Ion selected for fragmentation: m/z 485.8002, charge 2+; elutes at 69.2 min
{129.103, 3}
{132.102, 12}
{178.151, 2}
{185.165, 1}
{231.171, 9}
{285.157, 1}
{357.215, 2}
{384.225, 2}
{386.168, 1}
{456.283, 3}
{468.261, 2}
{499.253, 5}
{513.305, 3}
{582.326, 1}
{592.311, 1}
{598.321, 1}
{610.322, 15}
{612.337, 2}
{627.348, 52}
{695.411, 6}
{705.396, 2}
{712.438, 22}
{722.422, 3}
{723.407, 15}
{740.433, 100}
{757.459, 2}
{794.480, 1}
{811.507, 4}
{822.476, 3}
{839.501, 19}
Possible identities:
#1 KLDVGNIVL, probability 99%
Formula: C44H79N11O13
Intensity explained: 90%
Bonds covered: 6 of 8
Protein match: Large neutral amino acids transporter small subunit 1 (SLC7A5, Q01650)
Protein's organism: Homo sapiens
Neutral mass: 969.586 Da
Order not shown by the fragments: K1-D3
Peaks accounted for:
{129.103, 3} <unknown>
{132.102, 12} <y(1)>
{178.151, 2} <unknown>
{185.165, 1} <unknown>
{231.171, 9} <y(2)>
{285.157, 1} <internal-GNI>
{357.215, 2} <b(3)>
{384.225, 2} <internal-VGNI>
{386.168, 1} <internal-DVGN>
{456.283, 3} <b(4)>
{468.261, 2} <unknown>
{499.253, 5} <unknown>
{513.305, 3} <b(5)>
{582.326, 1} <unknown>
{592.311, 1} <unknown>
{598.321, 1} <unknown>
{610.322, 15} <b(6)-NH3>
{612.337, 2} <unknown>
{627.348, 52} <b(6)>
{695.411, 6} <unknown>
{705.396, 2} <unknown>
{712.438, 22} <a(7)>
{722.422, 3} <b(7)-H2O>
{723.407, 15} <b(7)-NH3>
{740.433, 100} <b(7)>
{757.459, 2} <unknown>
{794.480, 1} <unknown>
{811.507, 4} <a(8)>
{822.476, 3} <b(8)-NH3>
{839.501, 19} <b(8)>

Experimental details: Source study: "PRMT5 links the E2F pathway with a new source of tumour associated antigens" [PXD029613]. Species: Homo sapiens. HLA class I complexes immunoprecipitated with W6/32 antibody, eluted with acetic acid, peptides separated on ProSwift RP-1S into two pooled fractions (even/odd), label-free, Orbitrap Fusion Lumos. The sample: strain: HCT116; material: colon cancer cells. Keep in mind that nobody digested this sample with a protease before measuring it. MS/MS acquired on Orbitrap Fusion Lumos.